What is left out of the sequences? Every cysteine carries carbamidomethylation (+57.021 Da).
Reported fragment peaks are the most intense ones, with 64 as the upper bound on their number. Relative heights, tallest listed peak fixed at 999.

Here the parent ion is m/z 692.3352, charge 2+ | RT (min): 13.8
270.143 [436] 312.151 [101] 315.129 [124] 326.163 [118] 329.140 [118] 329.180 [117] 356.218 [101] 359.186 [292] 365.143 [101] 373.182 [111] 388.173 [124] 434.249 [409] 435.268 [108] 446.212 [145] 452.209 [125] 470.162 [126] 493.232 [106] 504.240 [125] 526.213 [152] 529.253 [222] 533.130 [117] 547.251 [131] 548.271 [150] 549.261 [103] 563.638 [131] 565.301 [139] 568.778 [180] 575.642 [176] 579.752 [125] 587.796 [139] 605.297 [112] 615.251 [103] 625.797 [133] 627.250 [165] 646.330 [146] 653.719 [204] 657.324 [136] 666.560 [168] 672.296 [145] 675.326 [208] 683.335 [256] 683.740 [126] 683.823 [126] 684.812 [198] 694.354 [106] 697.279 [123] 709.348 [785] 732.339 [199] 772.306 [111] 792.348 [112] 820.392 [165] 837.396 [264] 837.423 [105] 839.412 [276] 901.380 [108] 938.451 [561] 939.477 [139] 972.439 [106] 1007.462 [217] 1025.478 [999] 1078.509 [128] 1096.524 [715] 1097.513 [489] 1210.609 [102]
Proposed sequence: SSIASTQGSMSSIK
Conf.: 99%
Also possible: none in contention
PTMs: none
Error: -11.0 ppm
Cleavages seen: 9 of 13
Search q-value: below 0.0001
Observed mass: 1382.656 Da
Residues whose order the peaks leave open: S11-K14
Peak assignments:
270.143	b3-H2O
359.186	b4
434.249	y4
446.212	b5
504.240	y10-H2O^2
529.253	b6-H2O
548.271	y5-NH3
565.301	y5
605.297	y12^2
657.324	b7-H2O
675.326	b7
683.335	p-H2O^2
683.823	p-NH3^2
709.348	y7
732.339	b8
820.392	y8-NH3
837.423	y8
938.451	y9
1007.462	y10-H2O
1025.478	y10
1078.509	y11-H2O
1096.524	y11

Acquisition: Sample conditions: organism: Macaca fascicularis; material: sperm. The protein sample was treated with trypsin for digestion. The mass spectrometer used for acquisition was timsTOF Pro.